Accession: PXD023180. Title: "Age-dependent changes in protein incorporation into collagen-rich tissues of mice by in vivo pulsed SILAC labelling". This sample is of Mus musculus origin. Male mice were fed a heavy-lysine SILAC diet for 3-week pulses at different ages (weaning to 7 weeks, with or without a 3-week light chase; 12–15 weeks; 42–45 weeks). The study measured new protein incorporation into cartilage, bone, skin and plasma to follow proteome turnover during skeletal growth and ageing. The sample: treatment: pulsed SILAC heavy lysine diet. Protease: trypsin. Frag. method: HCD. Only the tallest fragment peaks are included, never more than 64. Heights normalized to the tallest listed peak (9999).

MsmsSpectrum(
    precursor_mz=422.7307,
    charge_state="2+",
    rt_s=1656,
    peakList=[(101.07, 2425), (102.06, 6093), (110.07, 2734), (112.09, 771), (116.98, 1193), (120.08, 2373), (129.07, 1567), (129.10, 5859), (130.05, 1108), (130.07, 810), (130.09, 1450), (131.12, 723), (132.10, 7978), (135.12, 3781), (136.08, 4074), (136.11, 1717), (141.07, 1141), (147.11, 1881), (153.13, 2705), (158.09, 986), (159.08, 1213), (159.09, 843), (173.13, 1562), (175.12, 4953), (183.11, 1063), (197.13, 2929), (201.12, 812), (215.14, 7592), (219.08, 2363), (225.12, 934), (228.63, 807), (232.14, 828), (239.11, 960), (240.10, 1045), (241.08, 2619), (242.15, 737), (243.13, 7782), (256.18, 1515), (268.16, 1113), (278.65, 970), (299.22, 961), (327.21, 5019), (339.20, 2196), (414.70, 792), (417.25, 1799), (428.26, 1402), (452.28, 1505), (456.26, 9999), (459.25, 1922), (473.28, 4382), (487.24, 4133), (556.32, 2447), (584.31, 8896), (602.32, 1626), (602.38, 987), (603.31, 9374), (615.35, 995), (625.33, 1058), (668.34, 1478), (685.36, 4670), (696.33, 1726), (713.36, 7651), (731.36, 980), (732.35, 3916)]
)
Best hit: RVAEQEL 0.95
PTMs: none
Formula: C35H61N11O13
Precursor mass error: +2.1 ppm
Share of listed intensity explained: 40%
Cleavage: one end was not made by the enzyme
Stretches of unproven order: R1-V2
Identified fragments: 132.10 is y1 +L, 256.18 is b2 +RV, 327.21 is b3 +A, 456.26 is b4 +E, 228.63 is b4²⁺, 584.31 is b5 +Q, 713.36 is b6 +E, 243.13 is y2-H2O, 696.33 is b6-NH3, 299.22 is a3, 428.26 is a4, 556.32 is a5, 685.36 is a6, 101.07 is immonium Q, 102.06 is immonium E, 112.09 is immonium R-NH3